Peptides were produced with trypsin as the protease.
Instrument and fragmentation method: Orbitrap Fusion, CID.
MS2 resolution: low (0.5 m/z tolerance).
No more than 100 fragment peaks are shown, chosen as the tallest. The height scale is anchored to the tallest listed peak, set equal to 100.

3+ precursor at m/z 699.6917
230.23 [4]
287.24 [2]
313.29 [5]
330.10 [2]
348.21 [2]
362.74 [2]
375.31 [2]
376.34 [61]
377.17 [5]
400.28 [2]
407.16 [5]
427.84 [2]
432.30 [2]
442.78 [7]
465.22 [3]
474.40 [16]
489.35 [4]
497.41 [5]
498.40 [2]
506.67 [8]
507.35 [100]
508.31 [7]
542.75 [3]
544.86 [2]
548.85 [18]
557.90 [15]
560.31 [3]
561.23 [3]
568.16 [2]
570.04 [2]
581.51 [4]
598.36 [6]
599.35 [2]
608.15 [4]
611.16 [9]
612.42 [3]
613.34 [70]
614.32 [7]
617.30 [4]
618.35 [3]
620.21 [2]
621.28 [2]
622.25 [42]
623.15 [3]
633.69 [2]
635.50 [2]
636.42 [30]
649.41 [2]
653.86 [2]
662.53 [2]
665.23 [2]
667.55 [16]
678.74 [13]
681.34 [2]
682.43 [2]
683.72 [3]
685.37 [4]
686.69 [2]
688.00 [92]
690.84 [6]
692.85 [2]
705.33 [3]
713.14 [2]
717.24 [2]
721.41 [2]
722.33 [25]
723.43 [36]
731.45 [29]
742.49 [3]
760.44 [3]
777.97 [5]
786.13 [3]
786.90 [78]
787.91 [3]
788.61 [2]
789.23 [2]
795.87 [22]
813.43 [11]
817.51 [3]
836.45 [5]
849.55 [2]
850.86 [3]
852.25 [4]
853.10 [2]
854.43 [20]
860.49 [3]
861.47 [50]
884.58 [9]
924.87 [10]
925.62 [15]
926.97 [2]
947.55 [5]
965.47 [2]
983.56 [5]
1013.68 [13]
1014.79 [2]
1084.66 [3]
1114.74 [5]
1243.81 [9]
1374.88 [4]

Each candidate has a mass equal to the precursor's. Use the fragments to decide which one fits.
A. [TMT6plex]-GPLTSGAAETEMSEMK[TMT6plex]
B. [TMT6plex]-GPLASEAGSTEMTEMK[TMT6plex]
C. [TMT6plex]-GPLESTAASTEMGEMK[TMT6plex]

(A)
Matched b and y ions stand at 21 for A, 8 for B and 7 for C.

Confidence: very high
Fragment annotation: 287.24 b1, 376.34 y1, 377.17 y1 iso1, 427.84 y5^2, 442.78 b8^2, 489.35 y2-18, 497.41 b3, 498.40 b3 iso1, 507.35 y2, 508.31 y2 iso1, 548.85 b10-18^2, 557.90 b10^2, 613.34 b11-18^2, 622.25 b11^2, 636.42 y3, 667.55 b5-18, 678.74 y10^2 or b12-18^2, 685.37 b5, 688.00 b12^2, 722.33 b13-18^2, 723.43 y4, 731.45 b13^2, 742.49 b6, 786.90 b14-18^2, 795.87 b14^2, 813.43 b7, 836.45 y5-18, 854.43 y5, 861.47 b15^2, 884.58 b8, 983.56 y6, 1013.68 b9, 1014.79 b9 iso1, 1084.66 y7, 1114.74 b10, 1243.81 b11, 1374.88 b12